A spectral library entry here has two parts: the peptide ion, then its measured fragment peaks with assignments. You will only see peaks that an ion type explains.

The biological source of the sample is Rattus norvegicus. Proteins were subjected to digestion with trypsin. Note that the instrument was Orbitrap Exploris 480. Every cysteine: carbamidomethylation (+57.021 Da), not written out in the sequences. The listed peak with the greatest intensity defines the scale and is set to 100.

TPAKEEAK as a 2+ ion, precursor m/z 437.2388
• 129.102 : 100 y1-H2O
• 147.113 : 16 y1
• 171.113 : 2 a2
• 199.107 : 3 b2
• 218.150 : 7 y2
• 386.713 : 14 y7++
• 476.235 : 3 y4
• 604.329 : 2 y5
• 675.366 : 11 y6
• 772.421 : 2 y7
Reliability: 0.99

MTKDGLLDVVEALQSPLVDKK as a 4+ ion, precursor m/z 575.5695
• 129.102 : 95 y1-H2O
• 147.113 : 35 y1
• 187.107 : 52 y3-NH3++
• 233.095 : 12 b2
• 275.208 : 39 y2
• 286.140 : 16 DGL internal
• 298.176 : 12 SPL internal
• 300.156 : 43 VEA internal
• 313.188 : 10 ALQ internal
• 314.171 : 17 DVV internal
• 328.187 : 14 LDV internal
• 329.181 : 9 LQS internal
• 390.236 : 20 y3
• 399.224 : 14 DGLL internal
• 425.238 : 18 PLVD internal
• 449.261 : 14 y8-NH3++
• 489.302 : 25 y4
• 602.386 : 10 y5
• 614.351 : 30 y11++
• 618.328 : 13 a6
• 646.323 : 39 b6
• 699.439 : 67 y6
• 786.472 : 100 y7
• 874.435 : 24 b8
• 897.510 : 38 y8-NH3
• 914.531 : 35 y8
• 973.505 : 17 b9
• 1027.612 : 24 y9
• 1098.650 : 48 y10
• 1209.685 : 29 y11-H2O
• 1227.689 : 14 y11
• 1326.763 : 32 y12
Reliability: 0.99

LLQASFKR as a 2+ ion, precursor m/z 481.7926
• 120.081 : 21 F immonium
• 175.119 : 46 y1
• 199.181 : 56 a2
• 227.176 : 12 b2
• 303.214 : 19 y2
• 355.233 : 4 b3
• 359.703 : 21 y6-H2O++
• 360.195 : 27 y6-NH3++
• 368.709 : 6 y6++
• 425.250 : 14 y7++
• 450.280 : 5 y3
• 537.313 : 25 y4
• 608.351 : 57 y5
• 736.410 : 100 y6
• 849.498 : 15 y7
Reliability: 0.99

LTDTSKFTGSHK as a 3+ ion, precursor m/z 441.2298
• 120.081 : 21 F immonium
• 129.102 : 100 y1-H2O
• 147.113 : 61 y1
• 187.144 : 34 a2
• 189.087 : 19 TS internal
• 215.139 : 14 b2
• 216.134 : 25 SK internal
• 217.082 : 29 TD internal
• 284.171 : 16 y2
• 317.182 : 5 TSK internal
• 371.204 : 6 y3
• 393.715 : 4 y7-H2O++
• 402.721 : 7 y7++
• 428.225 : 11 y4
• 446.239 : 10 y8++
• 529.272 : 25 y5
• 676.342 : 51 y6
• 804.437 : 12 y7
• 891.464 : 19 y8
• 992.514 : 29 y9
• 1107.542 : 28 y10
• 1208.588 : 38 y11
Reliability: 0.99

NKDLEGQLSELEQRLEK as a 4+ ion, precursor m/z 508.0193
• 129.102 : 98 y1-H2O
• 147.113 : 68 y1
• 226.119 : 13 b2-NH3
• 243.146 : 9 b2
• 258.145 : 18 y2-H2O
• 276.155 : 10 y2
• 358.172 : 14 b3
• 471.255 : 28 b4
• 513.780 : 11 y8-H2O++
• 545.341 : 12 y4
• 600.302 : 14 b5
• 657.323 : 14 b6
• 673.403 : 28 y5
• 785.379 : 17 b7
• 802.442 : 45 y6
• 915.525 : 27 y7
• 1044.569 : 22 y8
• 1131.600 : 100 y9
• 1244.686 : 26 y10
• 1429.763 : 13 y12
Reliability: 0.99